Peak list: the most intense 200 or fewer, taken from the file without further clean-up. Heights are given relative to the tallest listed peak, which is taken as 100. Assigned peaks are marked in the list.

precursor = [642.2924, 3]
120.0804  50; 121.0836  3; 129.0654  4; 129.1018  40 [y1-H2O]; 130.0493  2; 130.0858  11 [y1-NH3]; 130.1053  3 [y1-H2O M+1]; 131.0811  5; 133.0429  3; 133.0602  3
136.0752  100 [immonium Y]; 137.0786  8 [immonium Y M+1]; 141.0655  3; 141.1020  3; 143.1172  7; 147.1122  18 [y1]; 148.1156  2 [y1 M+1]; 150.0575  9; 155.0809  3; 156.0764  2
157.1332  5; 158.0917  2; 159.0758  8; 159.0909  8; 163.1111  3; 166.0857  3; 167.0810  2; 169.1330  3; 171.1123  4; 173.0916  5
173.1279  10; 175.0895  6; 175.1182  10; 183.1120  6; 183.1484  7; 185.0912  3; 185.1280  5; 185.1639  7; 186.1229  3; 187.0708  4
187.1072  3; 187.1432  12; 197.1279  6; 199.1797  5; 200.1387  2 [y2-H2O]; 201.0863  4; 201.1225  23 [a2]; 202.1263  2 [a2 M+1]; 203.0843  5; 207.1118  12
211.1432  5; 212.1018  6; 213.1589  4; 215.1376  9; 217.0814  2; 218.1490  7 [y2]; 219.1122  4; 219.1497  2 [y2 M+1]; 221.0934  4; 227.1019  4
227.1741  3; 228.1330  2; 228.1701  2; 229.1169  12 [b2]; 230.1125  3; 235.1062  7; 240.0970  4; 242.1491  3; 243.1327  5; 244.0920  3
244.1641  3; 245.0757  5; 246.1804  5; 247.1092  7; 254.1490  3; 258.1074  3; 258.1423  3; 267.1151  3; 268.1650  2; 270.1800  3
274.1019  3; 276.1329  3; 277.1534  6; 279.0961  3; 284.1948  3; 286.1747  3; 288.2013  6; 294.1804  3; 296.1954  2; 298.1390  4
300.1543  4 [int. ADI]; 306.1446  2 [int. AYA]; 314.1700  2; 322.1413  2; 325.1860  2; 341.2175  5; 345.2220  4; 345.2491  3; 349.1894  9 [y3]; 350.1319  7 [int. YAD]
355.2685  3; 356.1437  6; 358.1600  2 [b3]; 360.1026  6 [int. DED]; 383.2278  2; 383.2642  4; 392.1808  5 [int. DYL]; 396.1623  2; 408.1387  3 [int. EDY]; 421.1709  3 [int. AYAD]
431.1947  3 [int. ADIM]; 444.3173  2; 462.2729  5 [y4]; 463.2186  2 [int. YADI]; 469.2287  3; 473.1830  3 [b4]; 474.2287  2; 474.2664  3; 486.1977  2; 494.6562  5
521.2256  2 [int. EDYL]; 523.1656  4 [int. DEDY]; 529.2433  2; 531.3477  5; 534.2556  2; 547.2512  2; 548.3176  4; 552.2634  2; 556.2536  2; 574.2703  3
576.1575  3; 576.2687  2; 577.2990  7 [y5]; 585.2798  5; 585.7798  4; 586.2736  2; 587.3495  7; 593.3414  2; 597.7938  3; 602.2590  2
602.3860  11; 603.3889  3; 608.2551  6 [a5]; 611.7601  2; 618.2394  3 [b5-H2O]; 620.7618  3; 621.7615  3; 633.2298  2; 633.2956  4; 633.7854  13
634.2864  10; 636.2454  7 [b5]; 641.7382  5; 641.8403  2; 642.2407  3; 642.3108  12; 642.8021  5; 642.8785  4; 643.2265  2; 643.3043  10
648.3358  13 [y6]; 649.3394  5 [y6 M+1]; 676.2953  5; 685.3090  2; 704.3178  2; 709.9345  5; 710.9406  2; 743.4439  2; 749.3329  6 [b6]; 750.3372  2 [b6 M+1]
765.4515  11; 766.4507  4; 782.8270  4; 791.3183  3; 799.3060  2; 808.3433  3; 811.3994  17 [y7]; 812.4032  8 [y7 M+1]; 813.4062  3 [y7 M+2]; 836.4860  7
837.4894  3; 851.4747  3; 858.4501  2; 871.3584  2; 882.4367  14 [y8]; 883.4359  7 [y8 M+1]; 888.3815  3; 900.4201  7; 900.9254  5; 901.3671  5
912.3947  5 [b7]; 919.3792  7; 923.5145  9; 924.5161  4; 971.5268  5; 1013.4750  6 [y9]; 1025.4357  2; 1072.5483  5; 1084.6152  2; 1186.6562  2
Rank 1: LDEDYLYMAYADIMAK
Reliability: 0.99
Modified residues: none; Elemental formula: C87H129N17O28S2; Matched intensity: 36%; Bonds covered: 14 of 15; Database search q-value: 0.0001; Protein: Ryanodine receptor 1 (Ryr1, E9PZQ0); Measured neutral mass: 1923.855 Da; Stretches of unproven order: L1-D2

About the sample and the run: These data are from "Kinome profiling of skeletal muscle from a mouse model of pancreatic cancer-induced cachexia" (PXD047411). Taxonomy: Mus musculus. Sample details: strain: C57BL/6J; material: quadriceps muscle; extract: multiplexed kinase inhibitor bead enrichment. The protein sample was treated with trypsin for digestion. Run on Q Exactive HF, fragmented with HCD.